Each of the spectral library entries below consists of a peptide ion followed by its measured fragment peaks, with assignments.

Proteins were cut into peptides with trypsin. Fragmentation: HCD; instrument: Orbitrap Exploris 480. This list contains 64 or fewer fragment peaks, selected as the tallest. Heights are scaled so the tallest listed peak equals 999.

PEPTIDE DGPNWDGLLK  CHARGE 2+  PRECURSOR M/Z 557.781
115.087 96
120.081 131
127.086 182 internal GP-CO
129.102 776 y1-H2O
130.086 571 y1-NH3
145.061 177 a2
147.112 999 y1
155.082 93 internal GP
159.091 142 immonium W
173.055 139 b2
173.128 222
175.119 86
183.113 249
184.108 89 internal PN-CO
185.092 158
201.123 92
207.077 94
212.103 391 internal PN
213.087 501
224.103 332
245.077 131
252.098 111 b3-H2O
258.144 135
260.197 410 y2
286.139 156 internal DGL
300.119 110
321.119 97
339.130 194
342.129 402
428.188 89
430.302 449 y4
443.195 159
452.210 87
463.242 279 y8-NH3²⁺
471.755 732 y8²⁺
487.250 97
491.752 110 y9-NH3²⁺
540.262 116
541.273 87
545.329 597 y5
548.755 130
549.264 125 p-NH3²⁺
553.202 106 b5-NH3
683.314 101 internal PNWDGL
687.366 87
702.311 165
703.308 273
731.408 866 y6
756.390 111
774.400 179
810.354 90
811.359 222
828.428 184 y7-NH3
838.357 122
839.356 246
845.450 915 y7
856.402 139
903.424 196
939.422 232
942.497 141 y8
967.416 250
985.431 105
986.473 129
1009.506 192
P(correct): 0.99

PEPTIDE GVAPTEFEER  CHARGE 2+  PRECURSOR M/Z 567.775
110.071 339
115.086 65
120.080 326 immonium F
127.086 89
129.066 84
129.096 51
129.102 992 a2
130.050 86
130.086 78
133.043 75
136.075 118
141.102 138 internal AP-CO
143.117 402 internal VA-CO
145.097 79
147.076 198
147.112 139
155.081 82
155.118 66
157.097 893 b2
158.092 59 y1-NH3
169.097 92 internal AP
171.112 268 internal VA
173.092 53
175.118 382 y1
181.097 80 internal PT-H2O
183.112 195
199.107 178 internal PT
200.139 150 a3
212.103 67
213.087 57
226.118 61
228.134 189 b3
231.113 149
249.123 62
259.092 57 internal EE
260.161 55
304.161 177 y2
310.139 56
343.208 104
433.204 75 y3
454.210 830 y7²⁺
489.730 59 y8²⁺
490.231 60 y8²⁺+i
493.217 116
505.217 361
580.272 281 y4
606.303 91
624.357 58
707.351 123
709.313 357 y5
810.360 804 y6
820.344 127
836.392 103
841.471 50
847.497 75
875.489 101
889.405 47 y7-H2O
890.393 52 y7-NH3
907.414 999 y7
960.577 62
962.517 90
965.432 149
978.448 258 y8
988.581 84
P(correct): 0.99